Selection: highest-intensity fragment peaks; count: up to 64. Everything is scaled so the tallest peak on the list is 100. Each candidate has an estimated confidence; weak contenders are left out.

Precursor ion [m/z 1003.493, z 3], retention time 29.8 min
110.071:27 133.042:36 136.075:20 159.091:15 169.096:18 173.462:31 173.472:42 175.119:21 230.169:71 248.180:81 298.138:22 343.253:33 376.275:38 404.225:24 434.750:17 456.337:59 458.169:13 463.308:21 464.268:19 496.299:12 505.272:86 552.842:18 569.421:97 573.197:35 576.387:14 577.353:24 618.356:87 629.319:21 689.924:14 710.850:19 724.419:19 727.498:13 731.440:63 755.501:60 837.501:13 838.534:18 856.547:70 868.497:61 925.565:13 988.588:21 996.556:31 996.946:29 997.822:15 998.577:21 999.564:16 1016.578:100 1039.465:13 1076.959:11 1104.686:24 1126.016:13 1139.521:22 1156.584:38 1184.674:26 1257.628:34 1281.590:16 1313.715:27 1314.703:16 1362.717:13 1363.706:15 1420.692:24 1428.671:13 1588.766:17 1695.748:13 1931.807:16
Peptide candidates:
1. [TMT6plex]-LLLWTC[Carbamidomethyl]PAEC[Carbamidomethyl]DYTC[Carbamidomethyl]QHIITTQR (confidence 0.99)
PTMs: a TMT 6/10/11-plex tag on the N-terminus, carbamidomethylation on C6, carbamidomethylation on C10 and carbamidomethylation on C14
Calculated mass: 3007.4557 Da
Explained intensity: 73%
Bonds covered: 18 of 21
Source protein: Post-GPI attachment to proteins factor 3 (CTHT_0054610, G0SBS4)
Species: Chaetomium thermophilum
Precursor neutral mass: 3007.457 Da
Marked peaks:
110.071 27 immonium H
133.042 36 immonium C(cam)
136.075 20 immonium Y
159.091 15 immonium W
169.096 18 internal PA
173.462 31 ?
173.472 42 ?
175.119 21 y1
230.169 71 whole tag
248.180 81 ?
298.138 22 internal PAE
343.253 33 b1
376.275 38 ?
404.225 24 y3
434.750 17 y7^2+
456.337 59 b2
458.169 13 internal C[Carbamidomethyl]PAE
463.308 21 ?
464.268 19 ?
496.299 12 ?
505.272 86 y4
552.842 18 ?
569.421 97 b3
573.197 35 internal PAEC[Carbamidomethyl]D
576.387 14 ?
577.353 24 ?
618.356 87 y5
629.319 21 y10^2+
689.924 14 ?
710.850 19 y11^2+
724.419 19 ?
727.498 13 ?
731.440 63 y6
755.501 60 b4
837.501 13 ?
838.534 18 b5-H2O
856.547 70 b5
868.497 61 y7
925.565 13 ?
988.588 21 a6
996.556 31 y8
996.946 29 y16^2+
997.822 15 precursor-NH3^3+
998.577 21 b6-H2O
999.564 16 ?
1016.578 100 b6
1039.465 13 ?
1076.959 11 y17^2+
1104.686 24 ?
1126.016 13 ?
1139.521 22 b16^2+
1156.584 38 y9
1184.674 26 b8
1257.628 34 y10
1281.590 16 ?
1313.715 27 b9
1314.703 16 ?
1362.717 13 ?
1363.706 15 ?
1420.692 24 y11
1428.671 13 ?
1588.766 17 b11
1695.748 13 y13
1931.807 16 ?

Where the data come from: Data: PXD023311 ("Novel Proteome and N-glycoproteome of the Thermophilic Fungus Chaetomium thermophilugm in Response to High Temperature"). Material from Thermochaetoides thermophila was analysed. Conditions of this sample: strain: CGMCC 3.17990; material: mycelium; medium: CCM medium; time: 3 days growth; temperature: 30, 50 and 55 °C mixed in one TMT set; fraction: 16. Proteins were cut into peptides with trypsin. The fragmentation method was HCD, and the measurements were made on Q Exactive Plus.